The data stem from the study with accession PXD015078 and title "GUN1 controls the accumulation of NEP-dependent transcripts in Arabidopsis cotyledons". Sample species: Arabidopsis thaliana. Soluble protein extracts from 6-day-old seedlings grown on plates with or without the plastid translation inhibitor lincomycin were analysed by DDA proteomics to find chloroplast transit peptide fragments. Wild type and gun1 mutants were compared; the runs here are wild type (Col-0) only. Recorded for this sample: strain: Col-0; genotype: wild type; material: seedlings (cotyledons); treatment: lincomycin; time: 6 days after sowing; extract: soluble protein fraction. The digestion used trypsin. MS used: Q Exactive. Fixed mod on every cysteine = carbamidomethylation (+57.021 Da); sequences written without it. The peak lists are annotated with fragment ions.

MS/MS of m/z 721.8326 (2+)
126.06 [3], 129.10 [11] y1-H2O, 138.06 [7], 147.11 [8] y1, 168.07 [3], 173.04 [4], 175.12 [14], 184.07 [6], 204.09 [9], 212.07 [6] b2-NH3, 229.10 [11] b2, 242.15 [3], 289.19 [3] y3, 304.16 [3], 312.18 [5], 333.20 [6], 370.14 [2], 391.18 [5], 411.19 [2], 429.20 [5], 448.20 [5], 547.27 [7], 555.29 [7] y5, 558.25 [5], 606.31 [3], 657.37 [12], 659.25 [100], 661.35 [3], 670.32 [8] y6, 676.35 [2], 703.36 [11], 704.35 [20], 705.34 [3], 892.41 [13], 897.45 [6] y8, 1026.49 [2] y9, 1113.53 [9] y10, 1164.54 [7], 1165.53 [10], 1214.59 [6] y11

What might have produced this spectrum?
1. NNTSENIDHEAAK (prob. 99%)

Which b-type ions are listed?
b2.

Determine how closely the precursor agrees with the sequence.
Computed m/z 721.8290, giving +5.1 ppm error.

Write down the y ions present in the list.
y1, y3, y5, y6, y8, y9, y10 and y11.